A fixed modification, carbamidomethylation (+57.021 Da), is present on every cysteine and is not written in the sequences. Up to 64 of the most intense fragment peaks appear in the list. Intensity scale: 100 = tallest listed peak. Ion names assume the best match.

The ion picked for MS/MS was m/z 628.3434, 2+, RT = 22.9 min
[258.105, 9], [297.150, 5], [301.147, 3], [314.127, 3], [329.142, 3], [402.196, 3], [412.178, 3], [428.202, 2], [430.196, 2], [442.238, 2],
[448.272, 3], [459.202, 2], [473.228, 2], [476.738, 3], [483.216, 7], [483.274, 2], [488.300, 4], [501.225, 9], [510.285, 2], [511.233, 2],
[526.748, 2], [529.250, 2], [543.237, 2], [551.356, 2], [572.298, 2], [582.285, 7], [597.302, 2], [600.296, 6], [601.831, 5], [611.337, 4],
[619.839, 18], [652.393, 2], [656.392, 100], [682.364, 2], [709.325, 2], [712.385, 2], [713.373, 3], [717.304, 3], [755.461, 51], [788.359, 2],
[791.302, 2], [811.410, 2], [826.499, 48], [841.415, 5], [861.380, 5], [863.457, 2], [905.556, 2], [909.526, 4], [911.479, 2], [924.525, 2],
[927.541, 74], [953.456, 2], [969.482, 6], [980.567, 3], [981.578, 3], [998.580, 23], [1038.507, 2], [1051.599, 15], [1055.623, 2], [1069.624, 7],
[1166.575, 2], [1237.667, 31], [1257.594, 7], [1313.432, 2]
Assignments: 258.105 is b3, 301.147 is a4, 329.142 is b4, 402.196 is a5, 412.178 is b5-H2O, 430.196 is b5, 473.228 is a6, 483.216 is b6-H2O, 488.300 is y4, 501.225 is b6, 510.285 is PALVE internal, 572.298 is a7, 582.285 is b7-H2O, 600.296 is b7, 619.839 is precursor-NH3++, 656.392 is y6, 755.461 is y7, 826.499 is y8, 863.457 is b10-H2O, 909.526 is y9-H2O, 927.541 is y9, 980.567 is y10-H2O, 981.578 is y10-H2O M+1, 998.580 is y10, 1051.599 is y11-H2O, 1069.624 is y11
Leading candidate: GEAATAVPALVEK 0.99
Chemical formula: C55H94N14O19 | Theoretical neutral mass: 1254.6820 Da | Intensity explained: 76% | From protein: YAG7-like dimerisation domain-containing protein (PDIGIT_LOCUS4164, A0A9W4XGT7) | Residues: 27-39 | Measured neutral mass: 1254.672 Da | Order not shown by the fragments: G1-E2, P8-A9, L10-K13
Likely also present: DGIQETYTSLK, 2+, precursor 627.81. Ions: 448.272 is y4, 543.237 is b5, 611.337 is y5, 712.385 is y6, 969.482 is y8

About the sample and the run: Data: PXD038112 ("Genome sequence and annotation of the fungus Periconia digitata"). Material from Periconia digitata was analysed. The proteins had been digested by trypsin. Data were collected on timsTOF Pro.